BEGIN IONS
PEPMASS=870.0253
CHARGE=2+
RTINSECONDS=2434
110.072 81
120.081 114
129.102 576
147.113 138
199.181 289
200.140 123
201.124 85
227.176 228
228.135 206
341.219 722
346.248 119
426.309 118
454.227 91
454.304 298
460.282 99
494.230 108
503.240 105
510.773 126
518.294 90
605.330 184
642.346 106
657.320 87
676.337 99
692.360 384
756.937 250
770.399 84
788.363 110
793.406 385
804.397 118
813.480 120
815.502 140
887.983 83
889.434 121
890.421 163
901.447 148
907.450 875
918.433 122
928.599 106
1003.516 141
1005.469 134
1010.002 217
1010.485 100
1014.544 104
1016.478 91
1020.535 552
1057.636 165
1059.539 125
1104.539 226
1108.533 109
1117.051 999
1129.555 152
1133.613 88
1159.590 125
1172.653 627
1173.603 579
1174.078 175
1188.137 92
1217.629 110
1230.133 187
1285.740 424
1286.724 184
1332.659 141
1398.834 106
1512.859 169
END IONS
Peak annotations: 147.113 = y1, 460.282 = y4, 815.502 = y7, 1057.636 = y9, 1172.653 = y10, 1285.740 = y11, 1398.834 = y12, 1512.859 = y13, 756.937 = y13++, 813.480 = y14++, 227.176 = b2, 341.219 = b3, 454.304 = b4, 129.102 = y1-H2O, 199.181 = a2, 426.309 = a4
What it could be: {"IINLIDELNLKDVVK": 0.99}
Modified residues: none; Calculated monoisotopic mass: 1738.0240 Da; Mass error: +6.9 ppm; Share of listed intensity explained: 33%; Bond coverage: 9 of 14; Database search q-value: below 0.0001; From protein: Glycosyl transferase, group 1 (MMP0356, Q6M0B5); Protein's organism: Methanococcus maripaludis; Precursor neutral mass: 1738.036 Da; Residues whose order the peaks leave open: E7-L8, N9-K11, D12-V14
Probably co-isolated: KISESMQNSVLDLMQKGEVDLIINTSSGDKAK [z=4] - 346.248 = y3, 518.294 = y5, 605.330 = y6, 676.337 = b6, 692.360 = y7, 793.406 = y8, 804.397 = b7, 907.450 = y9, 918.433 = b8, 1005.469 = b9, 1020.535 = y10, 1104.539 = b10, 1133.613 = y11, 1217.629 = b11, 1332.659 = b12

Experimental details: Species listed for the study: Nitratidesulfovibrio vulgaris str. Hildenborough and Methanococcus maripaludis S2. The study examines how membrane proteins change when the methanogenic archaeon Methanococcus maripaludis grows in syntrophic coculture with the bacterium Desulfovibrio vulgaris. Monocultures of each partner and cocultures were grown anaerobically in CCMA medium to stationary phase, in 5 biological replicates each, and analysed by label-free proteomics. Protease used: trypsin. Instrument: Orbitrap Exploris 480 (fragmentation by HCD).